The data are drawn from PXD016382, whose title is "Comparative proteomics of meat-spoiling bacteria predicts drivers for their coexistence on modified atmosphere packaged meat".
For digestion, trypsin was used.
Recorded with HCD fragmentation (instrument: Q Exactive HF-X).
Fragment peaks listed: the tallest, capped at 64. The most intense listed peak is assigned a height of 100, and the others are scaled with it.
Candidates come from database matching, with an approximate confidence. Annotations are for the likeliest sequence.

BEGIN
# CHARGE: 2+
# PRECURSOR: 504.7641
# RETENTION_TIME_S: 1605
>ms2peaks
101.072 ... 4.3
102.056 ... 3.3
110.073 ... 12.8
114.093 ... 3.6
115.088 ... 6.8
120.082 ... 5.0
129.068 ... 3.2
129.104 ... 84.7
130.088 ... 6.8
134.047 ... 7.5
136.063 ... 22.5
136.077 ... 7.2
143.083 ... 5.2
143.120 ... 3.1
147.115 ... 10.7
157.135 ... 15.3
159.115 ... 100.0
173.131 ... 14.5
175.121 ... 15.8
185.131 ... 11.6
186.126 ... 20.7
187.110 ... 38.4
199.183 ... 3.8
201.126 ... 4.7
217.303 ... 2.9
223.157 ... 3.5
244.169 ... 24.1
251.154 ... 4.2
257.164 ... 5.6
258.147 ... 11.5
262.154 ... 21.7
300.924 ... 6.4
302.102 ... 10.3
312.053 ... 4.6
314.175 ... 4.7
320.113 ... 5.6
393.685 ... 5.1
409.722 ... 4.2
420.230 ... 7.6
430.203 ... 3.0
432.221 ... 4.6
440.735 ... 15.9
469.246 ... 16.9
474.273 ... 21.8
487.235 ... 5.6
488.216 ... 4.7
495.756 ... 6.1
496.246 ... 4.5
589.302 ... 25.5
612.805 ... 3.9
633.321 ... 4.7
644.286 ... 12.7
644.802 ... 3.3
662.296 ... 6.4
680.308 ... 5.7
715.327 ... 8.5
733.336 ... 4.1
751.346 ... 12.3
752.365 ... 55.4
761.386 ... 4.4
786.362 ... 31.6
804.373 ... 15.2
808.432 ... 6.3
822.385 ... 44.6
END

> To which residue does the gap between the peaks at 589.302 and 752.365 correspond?
Subtraction gives 163.063, which matches the residue mass of tyrosine (Y) (163.063).

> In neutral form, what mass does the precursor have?
Result 1007.514 Da; calc: (m/z − 1.00728) × 2.

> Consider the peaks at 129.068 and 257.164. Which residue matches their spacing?
Spacing 128.096 -> lysine (K), residue mass 128.095.

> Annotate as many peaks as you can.
175.12 (y1), 474.27 (y4), 589.30 (y5), 752.37 (y6), 440.74 (y7++), 469.25 (y8++), 129.07 (b2), 257.16 (b3), 420.23 (b4), 432.22 (y7-NH3++), 101.07 (a2), 495.76 (precursor-H2O++), 102.06 (E immonium), 136.08 (Y immonium)

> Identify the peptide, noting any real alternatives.
* AGKYDGLER (prob. 0.99)

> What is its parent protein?
Valine--tRNA ligase (valS, A0AB35FX62, Leuconostoc gelidum), residues 319 to 327.

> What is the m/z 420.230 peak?
The peak at m/z 420.230 is assigned to b4, which represents the first 4 residues (AGKY), charge 1+.